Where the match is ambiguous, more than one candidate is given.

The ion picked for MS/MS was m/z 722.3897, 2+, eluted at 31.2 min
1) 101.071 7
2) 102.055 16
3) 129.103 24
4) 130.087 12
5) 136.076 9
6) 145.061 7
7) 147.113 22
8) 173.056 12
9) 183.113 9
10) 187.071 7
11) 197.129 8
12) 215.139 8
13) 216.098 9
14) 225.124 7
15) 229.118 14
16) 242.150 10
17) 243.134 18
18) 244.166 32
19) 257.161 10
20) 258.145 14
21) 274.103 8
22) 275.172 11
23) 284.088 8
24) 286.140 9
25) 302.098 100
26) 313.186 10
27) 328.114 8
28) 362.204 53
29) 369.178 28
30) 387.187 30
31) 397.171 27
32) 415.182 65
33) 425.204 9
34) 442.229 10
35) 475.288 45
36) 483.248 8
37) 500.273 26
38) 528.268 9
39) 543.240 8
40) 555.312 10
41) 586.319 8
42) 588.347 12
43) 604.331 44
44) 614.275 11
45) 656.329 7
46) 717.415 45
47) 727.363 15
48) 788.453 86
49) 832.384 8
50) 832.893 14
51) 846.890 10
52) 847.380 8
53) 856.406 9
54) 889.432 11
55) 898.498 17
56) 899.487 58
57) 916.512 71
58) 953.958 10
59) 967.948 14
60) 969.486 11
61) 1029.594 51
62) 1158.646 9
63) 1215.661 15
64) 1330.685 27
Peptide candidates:
#1 LN[Deamidated]GEIQALELSQK (very strong, 99%)
Molecular formula: C62H106N16O23; Monoisotopic mass: 1442.7617 Da; Matched intensity: 81%; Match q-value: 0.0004
Interpreted peaks: 101.071: Imm-Q | 102.055: Imm-E | 129.103: y(1)-H2O | 130.087: y(1)-NH3 | 145.061: internal N[Deamidated]G-CO | 147.113: y(1) | 173.056: internal N[Deamidated]G | 187.071: internal GE | 215.139: internal EI-CO | 216.098: internal SQ | 225.124: internal EI-H2O | 229.118: b(2) | 242.150: internal IQ | 243.134: internal EI | 257.161: y(2)-H2O | 258.145: a(3) | 275.172: y(2) | 284.088: internal N[Deamidated]GE-H2O | 286.140: b(3) | 302.098: internal N[Deamidated]GE | 313.186: internal IQA | 362.204: y(3) | 387.187: a(4) | 397.171: b(4)-H2O | 415.182: b(4) | 442.229: internal EIQA | 475.288: y(4) | 500.273: a(5) | 528.268: b(5) | 586.319: y(5)-H2O | 604.331: y(5) | 656.329: b(6) | 717.415: y(6) | 727.363: b(7) | 788.453: y(7) | 898.498: y(8)-H2O | 899.487: y(8)-NH3 | 916.512: y(8) | 969.486: b(9) | 1029.594: y(9) | 1158.646: y(10) | 1215.661: y(11) | 1330.685: y(12)

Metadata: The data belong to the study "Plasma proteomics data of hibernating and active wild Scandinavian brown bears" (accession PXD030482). Species of origin: Ursus arctos arctos. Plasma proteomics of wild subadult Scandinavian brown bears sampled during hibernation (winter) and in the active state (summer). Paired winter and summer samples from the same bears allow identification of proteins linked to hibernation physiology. Protein cleavage by trypsin. Instrument used: Q Exactive HF. Fragmentation used: HCD.